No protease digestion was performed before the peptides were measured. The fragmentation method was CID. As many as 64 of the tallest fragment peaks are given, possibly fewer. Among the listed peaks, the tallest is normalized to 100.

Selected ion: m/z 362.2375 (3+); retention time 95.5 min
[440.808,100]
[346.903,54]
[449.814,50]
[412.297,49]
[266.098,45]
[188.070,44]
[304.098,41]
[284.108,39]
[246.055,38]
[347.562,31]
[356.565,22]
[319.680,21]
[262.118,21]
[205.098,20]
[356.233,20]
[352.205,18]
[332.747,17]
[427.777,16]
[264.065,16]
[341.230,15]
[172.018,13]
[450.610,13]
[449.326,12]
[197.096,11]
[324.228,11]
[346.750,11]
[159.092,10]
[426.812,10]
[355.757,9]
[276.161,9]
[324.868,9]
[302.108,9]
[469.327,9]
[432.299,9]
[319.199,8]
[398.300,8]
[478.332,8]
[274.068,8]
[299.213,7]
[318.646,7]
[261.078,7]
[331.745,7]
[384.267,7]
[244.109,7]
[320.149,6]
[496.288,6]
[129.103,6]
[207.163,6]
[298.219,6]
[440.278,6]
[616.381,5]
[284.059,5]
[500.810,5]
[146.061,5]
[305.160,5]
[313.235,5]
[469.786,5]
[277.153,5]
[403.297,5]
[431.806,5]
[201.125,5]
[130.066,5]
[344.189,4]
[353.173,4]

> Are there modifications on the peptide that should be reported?
Negative.

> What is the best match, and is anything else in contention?
RLAKKLLGW (confidence 99%)

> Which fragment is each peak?
m/z 205.098: y1
m/z 262.118: y2
m/z 616.381: y5
m/z 341.230: b3
m/z 469.327: b4
m/z 299.213: b5(2+)
m/z 355.757: b6(2+)
m/z 412.297: b7(2+)
m/z 440.808: b8(2+)
m/z 244.109: y2-H2O
m/z 346.750: b6-H2O(2+)
m/z 431.806: b8-H2O(2+)
m/z 432.299: b8-NH3(2+)
m/z 313.235: a3
m/z 356.233: p-H2O(3+)
m/z 356.565: p-NH3(3+)
m/z 159.092: immonium W

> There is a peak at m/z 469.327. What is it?
The ion observed at m/z 469.327 is b4. It represents the first 4 residues (RLAK), charge 1+.

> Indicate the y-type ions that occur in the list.
y1, y2 and y5.

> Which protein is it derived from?
Polyprenol dehydrogenase (DHRSX, Q8N5I4), residues 256 to 264.